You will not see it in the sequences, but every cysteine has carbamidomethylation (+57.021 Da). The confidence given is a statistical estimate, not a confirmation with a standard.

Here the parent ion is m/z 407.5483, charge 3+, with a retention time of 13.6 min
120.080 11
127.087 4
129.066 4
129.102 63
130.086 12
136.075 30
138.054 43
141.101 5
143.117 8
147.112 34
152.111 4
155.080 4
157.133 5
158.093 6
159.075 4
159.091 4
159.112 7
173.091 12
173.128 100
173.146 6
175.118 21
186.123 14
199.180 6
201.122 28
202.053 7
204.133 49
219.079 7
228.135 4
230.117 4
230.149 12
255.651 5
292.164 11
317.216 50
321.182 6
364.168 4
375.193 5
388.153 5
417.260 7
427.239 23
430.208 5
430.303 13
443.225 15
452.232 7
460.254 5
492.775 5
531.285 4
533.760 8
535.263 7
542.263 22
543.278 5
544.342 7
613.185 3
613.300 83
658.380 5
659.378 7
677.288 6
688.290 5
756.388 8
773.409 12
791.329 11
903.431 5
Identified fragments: y1+ +K = 147.112, y2+ +G = 204.133, y3+ +L = 317.216, y3++ = 159.112, y4+ +L = 430.303, y5+ +N = 544.342, y6+ +N = 658.380, y7+ +D = 773.409, b2+ +AM(ox) = 219.079, b6+ = 677.288, b7+ +N = 791.329, y1-H2O+ = 129.102, y1-NH3+ = 130.086, y2-H2O+ = 186.123, y6-NH3++ = 321.182, y7-NH3+ = 756.388, y9-H2O++ = 492.775, b2-CH4SO+ = 155.080, b4-H2O+ = 430.208
Possible sequences:
  AM(ox)TKDNNLLGK | firm, 99%
Chemical formula: C50H89N15O18S
Calculated mass: 1219.6231 Da
From protein: Heat shock protein hsp-1 (hsp-1, P09446)
Position in protein: 449-459
Organism: Caenorhabditis elegans
Precursor neutral mass: 1219.623 Da

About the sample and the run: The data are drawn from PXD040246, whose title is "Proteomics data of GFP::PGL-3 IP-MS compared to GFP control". organism=Caenorhabditis elegans. Sample details: material: embryos; treatment: heat stress (26 °C); extract: GFP-Trap immunoprecipitation. The enzyme used for digestion was trypsin. For these measurements the instrument was Orbitrap Exploris 480 and fragmentation was done by HCD.